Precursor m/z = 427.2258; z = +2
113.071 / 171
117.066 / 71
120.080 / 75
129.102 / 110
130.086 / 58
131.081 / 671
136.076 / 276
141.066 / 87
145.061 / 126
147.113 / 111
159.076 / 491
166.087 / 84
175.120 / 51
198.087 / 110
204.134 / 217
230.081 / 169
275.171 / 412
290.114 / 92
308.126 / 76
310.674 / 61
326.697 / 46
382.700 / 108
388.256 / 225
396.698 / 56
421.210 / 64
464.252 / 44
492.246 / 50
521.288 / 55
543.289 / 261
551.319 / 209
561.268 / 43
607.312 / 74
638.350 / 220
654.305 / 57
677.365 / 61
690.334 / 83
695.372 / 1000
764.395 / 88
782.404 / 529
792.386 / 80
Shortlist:
1) ASGSYLAGK (firm)
PTMs: none
Molecular formula: C37H60N10O13
Calculated monoisotopic mass: 852.4341 Da
Precursor mass error: +3.4 ppm
Share of listed intensity explained: 80%
Bonds covered: 8 of 8
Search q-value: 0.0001
Peak annotations: 147.113 [y1], 204.134 [y2], 275.171 [y3], 388.256 [y4], 551.319 [y5], 638.350 [y6], 695.372 [y7], 782.404 [y8], 159.076 [b2], 129.102 [y1-H2O], 130.086 [y1-NH3], 310.674 [y6-H2O²⁺], 677.365 [y7-H2O], 764.395 [y8-H2O], 382.700 [y8-H2O²⁺], 141.066 [b2-H2O], 198.087 [b3-H2O], 561.268 [b6-H2O], 131.081 [a2], 117.066 [internal SG-CO], 145.061 [internal SG], 290.114 [internal GSY-H2O], 308.126 [internal GSY], 421.210 [internal GSYL], 136.076 [imm Y]

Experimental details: Sample: Scophthalmus maximus. The proteins had been digested by trypsin. Run on Q Exactive HF, fragmented with HCD.